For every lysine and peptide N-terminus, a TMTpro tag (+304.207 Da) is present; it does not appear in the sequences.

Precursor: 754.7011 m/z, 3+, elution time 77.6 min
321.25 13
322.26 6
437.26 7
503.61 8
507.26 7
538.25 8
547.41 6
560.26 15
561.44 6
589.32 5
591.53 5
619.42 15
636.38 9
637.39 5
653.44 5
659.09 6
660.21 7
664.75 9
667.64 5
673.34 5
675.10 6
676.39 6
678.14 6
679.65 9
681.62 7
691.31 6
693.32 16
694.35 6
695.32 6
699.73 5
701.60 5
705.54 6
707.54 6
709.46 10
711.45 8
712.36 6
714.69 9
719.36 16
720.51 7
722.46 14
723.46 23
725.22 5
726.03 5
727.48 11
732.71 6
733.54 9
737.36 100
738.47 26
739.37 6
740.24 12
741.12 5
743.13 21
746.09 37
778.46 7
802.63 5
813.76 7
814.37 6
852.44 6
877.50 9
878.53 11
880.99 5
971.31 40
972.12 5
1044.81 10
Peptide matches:
  ETENVQSYEEIENAFR - fairly high
Elemental formula: C91[13C]7H149N23[15N]2O36
Precursor mass error: +1.9 ppm
Cleavages seen: 6 of 15
Protein: Spectrin alpha chain (alpha-Spec, P13395)
Position in protein: 2341-2356
Neutral mass: 2261.081 Da
Order not shown by the fragments: E1-N4, Q6-E9, E10-I11, E12-A14
Peaks accounted for: 636.38 is y5, 878.53 is y7, 743.13 is y12 2+, 778.46 is b4, 877.50 is b5, 971.31 is b14 2+, 1044.81 is b15 2+, 619.42 is y5-NH3 or b8-H2O 2+, 693.32 is y11 2+ or b9 2+, 637.39 is y5 iso1

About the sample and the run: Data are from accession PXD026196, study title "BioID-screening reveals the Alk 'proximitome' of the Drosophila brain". The biological material was derived from Drosophila melanogaster. Experimental condition: material: larval brain; extract: streptavidin pull-down of biotinylated proteins. Digestion enzyme: trypsin. Fragmentation was carried out by CID, with Orbitrap Fusion Lumos as the instrument. MS2 resolution: low (0.5 m/z tolerance).